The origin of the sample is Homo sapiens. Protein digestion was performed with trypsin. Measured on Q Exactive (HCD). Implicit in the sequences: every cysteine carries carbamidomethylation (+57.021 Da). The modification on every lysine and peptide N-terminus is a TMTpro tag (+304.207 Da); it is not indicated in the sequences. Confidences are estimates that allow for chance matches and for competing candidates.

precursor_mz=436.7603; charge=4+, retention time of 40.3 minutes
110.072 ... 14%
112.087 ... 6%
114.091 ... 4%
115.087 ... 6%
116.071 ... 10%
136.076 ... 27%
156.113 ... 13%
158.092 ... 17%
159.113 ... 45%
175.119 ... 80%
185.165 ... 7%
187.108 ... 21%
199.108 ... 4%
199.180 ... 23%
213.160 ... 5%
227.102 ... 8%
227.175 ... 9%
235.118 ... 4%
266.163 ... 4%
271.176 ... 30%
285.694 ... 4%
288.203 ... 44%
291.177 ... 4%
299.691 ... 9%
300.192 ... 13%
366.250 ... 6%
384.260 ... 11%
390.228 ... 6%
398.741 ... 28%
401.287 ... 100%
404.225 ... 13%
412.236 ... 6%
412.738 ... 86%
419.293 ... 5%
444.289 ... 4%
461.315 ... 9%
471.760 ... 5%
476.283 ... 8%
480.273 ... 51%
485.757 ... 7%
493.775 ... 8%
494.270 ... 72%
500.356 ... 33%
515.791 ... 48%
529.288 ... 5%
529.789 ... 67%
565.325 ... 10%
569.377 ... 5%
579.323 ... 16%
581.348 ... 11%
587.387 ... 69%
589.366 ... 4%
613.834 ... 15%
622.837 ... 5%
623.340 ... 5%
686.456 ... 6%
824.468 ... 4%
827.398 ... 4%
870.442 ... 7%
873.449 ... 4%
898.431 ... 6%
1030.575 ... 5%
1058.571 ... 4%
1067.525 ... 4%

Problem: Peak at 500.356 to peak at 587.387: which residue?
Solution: Observed 87.031, residue mass 87.032, matched to serine (S).

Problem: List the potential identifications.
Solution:
- RHPEYAVSVLLR	0.99

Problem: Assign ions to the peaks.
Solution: 401.287 (y3) | 412.738 (b4 2+) | 175.119 (y1) | 494.270 (b5 2+) | 587.387 (y5) | 529.789 (b6 2+) | 159.113 (int VS-CO) | 288.203 (y2) | 500.356 (y4) | 271.176 (y2-NH3) | 136.076 (imm Y) | 199.180 (int LL-CO) | 187.108 (int VS) | 158.092 (y1-NH3) | 579.323 (b7 2+) | 613.834 (b8-H2O 2+) | 110.072 (imm H) | 404.225 (b4-NH3 2+) | 300.192 (int SVL) | 581.348 (b2-NH3) | 384.260 (y3-NH3) | 461.315 (b1) | 299.691 (b2 2+) | 227.175 (int LL) | 227.102 (int PE) | 485.757 (b5-NH3 2+) | 185.165 (int VL-CO) | 112.087 (imm R-NH3) | 686.456 (y6) | 623.340 (b8 2+ isotope) | 213.160 (int VL) | 622.837 (b8 2+) | 569.377 (y5-H2O) | 1030.575 (a6) | 1058.571 (b6) | 824.468 (b4) | 291.177 (b2-NH3 2+) | 199.108 (int PE-CO) | 235.118 (int HP)

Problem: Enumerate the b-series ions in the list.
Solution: b1, b2, b4, b5, b6, b7 and b8.